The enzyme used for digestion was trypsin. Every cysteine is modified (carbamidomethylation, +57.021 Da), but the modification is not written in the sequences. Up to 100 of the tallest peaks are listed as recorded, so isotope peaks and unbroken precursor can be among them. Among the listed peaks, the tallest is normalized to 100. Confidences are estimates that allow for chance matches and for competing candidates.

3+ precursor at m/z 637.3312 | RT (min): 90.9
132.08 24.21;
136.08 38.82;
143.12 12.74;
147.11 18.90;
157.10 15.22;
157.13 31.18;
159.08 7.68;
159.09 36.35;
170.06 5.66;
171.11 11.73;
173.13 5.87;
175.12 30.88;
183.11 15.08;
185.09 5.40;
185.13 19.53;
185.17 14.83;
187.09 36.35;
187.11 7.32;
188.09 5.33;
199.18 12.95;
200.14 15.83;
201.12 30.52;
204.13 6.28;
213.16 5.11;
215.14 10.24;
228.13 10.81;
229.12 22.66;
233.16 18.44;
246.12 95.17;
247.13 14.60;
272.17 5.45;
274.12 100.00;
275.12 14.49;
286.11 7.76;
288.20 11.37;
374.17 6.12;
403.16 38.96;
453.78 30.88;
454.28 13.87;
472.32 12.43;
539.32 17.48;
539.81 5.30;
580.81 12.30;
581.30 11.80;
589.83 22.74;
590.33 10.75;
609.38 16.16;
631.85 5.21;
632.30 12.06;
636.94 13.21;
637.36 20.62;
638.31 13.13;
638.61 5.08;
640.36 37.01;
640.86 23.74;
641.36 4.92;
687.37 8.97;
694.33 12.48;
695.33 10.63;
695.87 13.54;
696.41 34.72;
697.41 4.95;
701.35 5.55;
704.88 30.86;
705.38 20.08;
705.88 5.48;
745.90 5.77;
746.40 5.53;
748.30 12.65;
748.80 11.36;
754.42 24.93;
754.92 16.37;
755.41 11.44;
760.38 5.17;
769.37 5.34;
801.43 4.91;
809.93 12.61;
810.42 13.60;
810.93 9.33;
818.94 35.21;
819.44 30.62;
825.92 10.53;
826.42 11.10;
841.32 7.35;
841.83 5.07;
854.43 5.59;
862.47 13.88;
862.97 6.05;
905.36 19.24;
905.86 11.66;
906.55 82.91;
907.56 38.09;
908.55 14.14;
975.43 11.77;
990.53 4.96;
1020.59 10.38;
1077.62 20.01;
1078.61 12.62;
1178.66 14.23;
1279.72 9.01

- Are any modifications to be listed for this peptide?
  None.

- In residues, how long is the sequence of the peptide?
  Number of residues: 17.

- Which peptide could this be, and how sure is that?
  SWEVETTGNPLSHAILR [99%]

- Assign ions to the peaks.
  274.12 = b2, 246.12 = a2, 906.55 = y8, 403.16 = b3, 907.56 = y8 M+1, 640.36 = y12++, 159.09 = imm(W), 818.94 = y15++, 696.41 = y6, 157.13 = AI-CO internal, 175.12 = y1, 453.78 = y8++, 704.88 = y13++, 819.44 = y15++ M+1, 201.12 = LS internal, 754.42 = y14++, 640.86 = y12++ M+1, 589.83 = y11++, 229.12 = EV internal, 705.38 = y13++ M+1, 1077.62 = y10, 185.13 = AI internal, 539.32 = y10++, 754.92 = y14++ M+1, 609.38 = y5, 183.11 = LS-H2O internal, 247.13 = a2 M+1, 275.12 = b2 M+1, 1178.66 = y11, 454.28 = y8++ M+1, 810.42 = y15-NH3++, 695.87 = y13-H2O++, 809.93 = y15-H2O++, 472.32 = y4, 755.41 = y14++ M+2, 288.20 = y2, 590.33 = y11++ M+1, 1020.59 = y9, 1279.72 = y12, 159.08 = TG internal, 374.17 = TTGN internal, 173.13 = LS-CO internal, 745.90 = y14-NH3++, 746.40 = y14-NH3++ M+1, 705.88 = y13++ M+2, 631.85 = y12-NH3++, 641.36 = y12++ M+2

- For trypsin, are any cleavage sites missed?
  Missed sites: 0.

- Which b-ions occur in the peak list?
  b2 and b3.

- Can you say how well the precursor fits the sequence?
  The theoretical value, m/z 637.3304, yields a relative error of +1.3 ppm.